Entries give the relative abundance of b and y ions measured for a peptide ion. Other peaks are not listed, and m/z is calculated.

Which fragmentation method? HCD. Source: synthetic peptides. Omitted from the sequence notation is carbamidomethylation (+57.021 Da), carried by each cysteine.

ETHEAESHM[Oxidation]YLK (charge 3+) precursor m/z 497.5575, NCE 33
147.113|100% = y1 / 231.098|10% = b2 / 260.197|33% = y2 / 354.181|14% = y5(2+) / 368.156|23% = b3 / 397.697|27% = y6(2+) /
423.260|22% = y3 / 461.188|22% = b8(2+) / 534.706|45% = b9(2+) / 562.258|29% = y9(2+) / 568.236|15% = b5 / 570.296|27% = y4 /
616.238|17% = b10(2+) / 630.788|33% = y10(2+) / 672.780|9% = b11(2+) / 697.279|14% = b6 / 707.354|11% = y5 / 784.311|11% = b7 /
794.387|16% = y6 / 994.466|8% = y8

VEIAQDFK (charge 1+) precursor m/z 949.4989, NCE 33
147.113|12% = y1 / 229.118|100% = b2 / 294.181|65% = y2 / 342.202|59% = b3 / 409.208|47% = y3 / 413.239|27% = b4 /
537.267|35% = y4 / 541.298|9% = b5 / 608.304|65% = y5 / 656.325|24% = b6 / 721.388|37% = y6 / 850.430|9% = y7

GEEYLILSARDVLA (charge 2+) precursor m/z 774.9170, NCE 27
187.071|33% = b2 / 203.139|34% = y2 / 316.114|39% = b3 / 479.177|20% = b4 / 573.336|9% = y5 / 592.261|51% = b5 /
624.317|15% = b11(2+) / 644.373|29% = y6 / 705.345|42% = b6 / 731.405|79% = y7 / 818.429|13% = b7 / 844.489|100% = y8 /
957.573|75% = y9 / 1070.657|34% = y10 / 1233.720|9% = y11 / 1247.627|21% = b11 / 1346.695|38% = b12

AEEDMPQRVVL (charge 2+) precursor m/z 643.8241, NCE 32
132.102|3% = y1 / 201.087|49% = b2 / 231.170|7% = y2 / 330.130|7% = b3 / 356.229|5% = y6(2+) / 421.749|1% = y7(2+) /
445.157|18% = b4 / 479.208|20% = b8(2+) / 486.340|6% = y4 / 528.743|4% = b9(2+) / 576.197|5% = b5 / 614.398|4% = y5 /
711.451|100% = y6 / 842.492|24% = y7 / 957.519|17% = y8 / 1056.478|15% = b9 / 1086.561|22% = y9 / 1155.546|4% = b10